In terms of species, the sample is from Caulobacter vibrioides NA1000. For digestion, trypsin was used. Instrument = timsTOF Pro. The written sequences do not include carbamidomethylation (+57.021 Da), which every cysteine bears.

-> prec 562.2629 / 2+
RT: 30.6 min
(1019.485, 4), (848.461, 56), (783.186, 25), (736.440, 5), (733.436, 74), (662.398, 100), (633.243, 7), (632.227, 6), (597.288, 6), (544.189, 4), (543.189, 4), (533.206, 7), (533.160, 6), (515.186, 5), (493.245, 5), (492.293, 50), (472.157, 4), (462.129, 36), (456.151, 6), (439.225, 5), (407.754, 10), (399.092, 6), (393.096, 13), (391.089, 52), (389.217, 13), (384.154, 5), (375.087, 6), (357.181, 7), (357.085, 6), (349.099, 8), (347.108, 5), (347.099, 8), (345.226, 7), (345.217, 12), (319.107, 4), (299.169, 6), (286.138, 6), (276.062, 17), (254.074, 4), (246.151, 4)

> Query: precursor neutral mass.
Evaluating 2 × (m/z − 1.00728) gives 1122.511 Da.

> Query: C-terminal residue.
R, arginine.

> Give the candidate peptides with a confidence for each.
DCDAVAFVAR
Estimated confidence: 99%

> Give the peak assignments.
276.062 -> b2; 286.138 -> internal DAV; 345.226 -> y3; 347.099 -> internal CDA; 389.217 -> internal AVAF; 391.089 -> b3; 462.129 -> b4; 492.293 -> y4; 543.189 -> b5-H2O; 632.227 -> b6; 662.398 -> y6; 733.436 -> y7; 848.461 -> y8

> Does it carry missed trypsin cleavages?
No.

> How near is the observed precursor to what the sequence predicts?
Since the calculated m/z is 562.2637, the error works out to -1.4 ppm.

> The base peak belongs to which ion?
At m/z 662.398: y6, corresponding to the last 6 residues (VAFVAR), charge 1+.

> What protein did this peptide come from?
Ribosome-binding ATPase YchF (ychF, A0A0H3C709), residues 97 to 106.